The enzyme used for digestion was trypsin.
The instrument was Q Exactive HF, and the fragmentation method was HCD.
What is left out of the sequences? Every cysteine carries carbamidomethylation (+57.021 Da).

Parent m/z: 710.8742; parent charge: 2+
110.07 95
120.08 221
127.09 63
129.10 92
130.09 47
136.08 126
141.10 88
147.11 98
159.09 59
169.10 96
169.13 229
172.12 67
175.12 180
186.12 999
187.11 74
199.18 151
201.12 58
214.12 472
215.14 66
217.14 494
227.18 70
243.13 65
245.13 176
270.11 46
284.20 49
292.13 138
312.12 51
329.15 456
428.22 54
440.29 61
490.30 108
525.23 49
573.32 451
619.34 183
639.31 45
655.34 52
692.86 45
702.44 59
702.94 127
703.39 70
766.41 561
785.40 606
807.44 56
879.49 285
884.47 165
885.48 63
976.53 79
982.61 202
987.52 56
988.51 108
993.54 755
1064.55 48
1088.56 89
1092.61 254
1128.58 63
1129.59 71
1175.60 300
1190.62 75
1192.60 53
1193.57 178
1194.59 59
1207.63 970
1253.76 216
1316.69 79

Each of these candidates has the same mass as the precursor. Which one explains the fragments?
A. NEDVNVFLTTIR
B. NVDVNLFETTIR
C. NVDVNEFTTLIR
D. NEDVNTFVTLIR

B
How many b and y ions match? 2 for A, 12 for B, 8 for C and 1 for D.

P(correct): 0.99
Annotated peaks:
120.08 imm. F
175.12 y1
186.12 a2
214.12 b2
215.14 internal TI
312.12 b3-NH3
329.15 b3
428.22 b4
490.30 y4
525.23 b5-NH3
619.34 y5
655.34 b6
766.41 y6
879.49 y7
993.54 y8
1092.61 y9
1207.63 y10
Further peaks fit a co-eluting peptide: MLSGFVPDPESLK, charge 2, m/z 710.36; its peaks: y1 147.11, b2 245.13, y5 573.32, y7 785.40, y8 884.47, y10 1088.56, y11 1175.60